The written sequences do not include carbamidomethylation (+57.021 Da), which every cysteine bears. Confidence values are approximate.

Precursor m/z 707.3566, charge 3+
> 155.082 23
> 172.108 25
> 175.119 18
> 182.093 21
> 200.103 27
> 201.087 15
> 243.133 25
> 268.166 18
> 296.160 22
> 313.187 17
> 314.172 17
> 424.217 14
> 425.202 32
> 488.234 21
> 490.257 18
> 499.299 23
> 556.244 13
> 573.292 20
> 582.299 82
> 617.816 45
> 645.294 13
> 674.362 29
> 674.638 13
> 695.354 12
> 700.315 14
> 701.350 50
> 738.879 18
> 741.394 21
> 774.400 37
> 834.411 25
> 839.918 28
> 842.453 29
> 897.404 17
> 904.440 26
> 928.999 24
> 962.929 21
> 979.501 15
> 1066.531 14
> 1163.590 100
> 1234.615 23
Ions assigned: 175.12 (y1 +R), 499.30 (y4 +PQV), 741.39 (y6 +QN), 842.45 (y7 +T), 979.50 (y8 +H), 490.26 (y8^2+), 1066.53 (y9 +S), 1163.59 (y10 +P), 582.30 (y10^2+), 1234.62 (y11 +A), 617.82 (y11^2+), 674.36 (y12^2+ +L), 738.88 (y13^2+ +E), 774.40 (y14^2+ +A), 839.92 (y15^2+ +M), 904.44 (y16^2+ +E), 200.10 (b2 +QA), 313.19 (b3 +I), 573.29 (y10-H2O^2+), 182.09 (b2-H2O), 296.16 (b3-NH3), 424.22 (b4-H2O), 425.20 (b4-NH3), 556.24 (b5-NH3), 172.11 (a2), 701.35 (prec-H2O^3+), 201.09 (int(AE)), 243.13 (int(IE)), 314.17 (int(AIE))
Leading candidate: QAIEMAELAPSHTQNPQVR, very high
Modifications: none | Elemental formula: C89H146N28O30S | Error: -0.0 ppm | Explained intensity: 80% | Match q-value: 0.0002 | Observed mass: 2119.048 Da

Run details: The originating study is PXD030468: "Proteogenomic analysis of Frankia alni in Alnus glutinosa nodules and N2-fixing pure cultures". Taxon: Frankia alni. Sample details: strain: ACN14a. Proteolytic enzyme: trypsin. Instrument | Q Exactive HF.